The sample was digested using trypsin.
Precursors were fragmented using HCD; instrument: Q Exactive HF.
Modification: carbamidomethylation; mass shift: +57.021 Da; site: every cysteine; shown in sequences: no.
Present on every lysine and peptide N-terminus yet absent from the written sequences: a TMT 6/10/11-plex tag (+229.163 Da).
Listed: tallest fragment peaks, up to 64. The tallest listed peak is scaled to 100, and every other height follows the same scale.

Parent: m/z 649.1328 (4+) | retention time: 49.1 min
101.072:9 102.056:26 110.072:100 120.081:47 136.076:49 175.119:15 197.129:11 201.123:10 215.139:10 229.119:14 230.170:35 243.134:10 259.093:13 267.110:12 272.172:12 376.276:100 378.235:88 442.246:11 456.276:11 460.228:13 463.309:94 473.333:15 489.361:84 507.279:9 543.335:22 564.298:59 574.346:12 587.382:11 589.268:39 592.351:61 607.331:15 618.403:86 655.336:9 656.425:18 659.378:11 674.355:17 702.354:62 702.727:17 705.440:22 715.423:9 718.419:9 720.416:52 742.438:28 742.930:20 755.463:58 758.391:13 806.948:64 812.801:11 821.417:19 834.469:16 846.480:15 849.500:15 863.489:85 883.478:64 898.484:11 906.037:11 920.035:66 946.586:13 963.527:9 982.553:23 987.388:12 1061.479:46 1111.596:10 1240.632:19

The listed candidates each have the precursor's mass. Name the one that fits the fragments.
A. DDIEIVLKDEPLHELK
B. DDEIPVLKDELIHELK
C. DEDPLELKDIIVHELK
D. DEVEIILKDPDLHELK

Choice B (DDEIPVLKDELIHELK).

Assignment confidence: 99%
Fragment matches: 102.056 is E immonium, 110.072 is H immonium, 197.129 is internal PV, 215.139 is internal EI-CO, 230.170 is cleaved tag, 243.134 is internal EI, 267.110 is internal HE, 376.276 is y1, 378.235 is y4(2+), 460.228 is b2, 489.361 is y2, 589.268 is b3, 618.403 is y3, 659.378 is b13(3+), 674.355 is a4, 702.354 is b4, 715.423 is internal LKDE, 755.463 is y4, 806.948 is b10(2+), 863.489 is b11(2+), 898.484 is b6, 920.035 is b12(2+), 946.586 is y12(2+)
Probable second peptide in the scan: FTELYVEELESK [z=3] - 463.309 is y2, 592.351 is y3, 607.331 is b3, 705.440 is y4, 720.416 is b4, 883.478 is b5, 963.527 is y6, 982.553 is b6, 1111.596 is b7, 1240.632 is b8